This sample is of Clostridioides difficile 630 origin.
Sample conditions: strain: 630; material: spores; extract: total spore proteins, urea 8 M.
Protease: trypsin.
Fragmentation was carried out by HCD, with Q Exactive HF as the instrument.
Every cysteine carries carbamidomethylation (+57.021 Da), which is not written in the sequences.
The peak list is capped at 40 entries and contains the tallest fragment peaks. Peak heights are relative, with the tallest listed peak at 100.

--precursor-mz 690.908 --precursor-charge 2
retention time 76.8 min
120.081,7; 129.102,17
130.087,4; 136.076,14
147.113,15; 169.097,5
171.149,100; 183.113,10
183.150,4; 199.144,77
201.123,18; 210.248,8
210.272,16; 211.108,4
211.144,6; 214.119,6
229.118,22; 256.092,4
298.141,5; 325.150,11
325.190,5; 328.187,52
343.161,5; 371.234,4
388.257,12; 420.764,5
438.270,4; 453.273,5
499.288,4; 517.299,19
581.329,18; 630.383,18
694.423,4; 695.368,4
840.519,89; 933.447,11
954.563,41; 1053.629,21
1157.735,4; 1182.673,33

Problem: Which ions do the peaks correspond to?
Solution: 147.113 y1 | 388.257 y3 | 517.299 y4 | 630.383 y5 | 840.519 y7 | 420.764 y7 2+ | 954.563 y8 | 1053.629 y9 | 1182.673 y10 | 199.144 b2 | 328.187 b3 | 129.102 y1-H2O | 130.087 y1-NH3 | 499.288 y4-H2O | 171.149 a2 | 183.150 internal PL-CO | 201.123 internal VE-CO | 211.108 internal VE-H2O | 211.144 internal PL | 214.119 internal VN | 229.118 internal VE | 325.150 internal EVN-H2O | 325.190 internal NPL | 343.161 internal EVN | 438.270 internal NPLL | 453.273 internal PLLE | 581.329 internal PLLEQ

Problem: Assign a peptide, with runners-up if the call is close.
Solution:
1. VVEVNPLLEQIK, almost certain, 99%

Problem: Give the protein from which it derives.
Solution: YaaT-like protein involved in sporulation or related to DNA replication (CD630_35480, Q181E9), residues 235 to 246.

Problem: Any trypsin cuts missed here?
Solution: No.

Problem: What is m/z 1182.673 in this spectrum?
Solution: The peak at m/z 1182.673 is y10: the last 10 residues (EVNPLLEQIK), charge 1+.